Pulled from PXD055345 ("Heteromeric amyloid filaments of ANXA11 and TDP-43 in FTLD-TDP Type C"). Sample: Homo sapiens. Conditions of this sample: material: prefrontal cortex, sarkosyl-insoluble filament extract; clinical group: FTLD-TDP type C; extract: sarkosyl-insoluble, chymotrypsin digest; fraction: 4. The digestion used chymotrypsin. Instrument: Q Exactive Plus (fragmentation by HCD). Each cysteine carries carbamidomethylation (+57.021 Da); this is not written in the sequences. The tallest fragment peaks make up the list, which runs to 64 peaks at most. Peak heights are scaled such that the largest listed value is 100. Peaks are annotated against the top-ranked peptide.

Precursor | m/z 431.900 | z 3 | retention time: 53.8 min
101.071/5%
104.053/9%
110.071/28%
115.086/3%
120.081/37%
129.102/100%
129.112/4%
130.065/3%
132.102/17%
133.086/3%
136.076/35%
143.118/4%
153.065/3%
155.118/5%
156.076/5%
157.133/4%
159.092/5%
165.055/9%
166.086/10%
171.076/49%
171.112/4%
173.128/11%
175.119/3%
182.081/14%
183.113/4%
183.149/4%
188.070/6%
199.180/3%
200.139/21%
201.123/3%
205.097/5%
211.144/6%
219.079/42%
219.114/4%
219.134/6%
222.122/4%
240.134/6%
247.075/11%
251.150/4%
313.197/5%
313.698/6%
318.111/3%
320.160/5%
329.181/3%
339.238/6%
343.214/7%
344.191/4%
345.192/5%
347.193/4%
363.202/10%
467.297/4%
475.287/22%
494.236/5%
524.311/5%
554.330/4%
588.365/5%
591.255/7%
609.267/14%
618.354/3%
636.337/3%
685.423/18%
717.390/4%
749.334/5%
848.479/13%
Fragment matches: y1 at 132.102; y2 at 219.134; y3 at 347.193; y4 at 475.287; y5 at 588.365; y6 at 685.423; y6^2 at 343.214; y7 at 848.479; y9^2 at 524.311; b2 at 247.075; b3 at 318.111; b5 at 609.267; y2-18 at 201.123; y3-18 at 329.181; b5-18 at 591.255; a2 at 219.079; PIK internal at 339.238; KQS internal at 344.191; AKY internal at 363.202; PIKQ internal at 467.297; PIKQS internal at 554.330; imm(Q) at 101.071; imm(M) at 104.053; imm(Y) at 136.076
Suggested sequence: DMAKYPIKQSL (99%)
Modified residues: none | Elemental formula: C58H96N14O17S | Intensity explained: 38% | Backbone bonds with an ion: 9 of 10 | From protein: V-type proton ATPase subunit C 1 (ATP6V1C1, P21283) | Protein positions: 108-118 | Protein's organism: Homo sapiens | Neutral mass: 1292.678 Da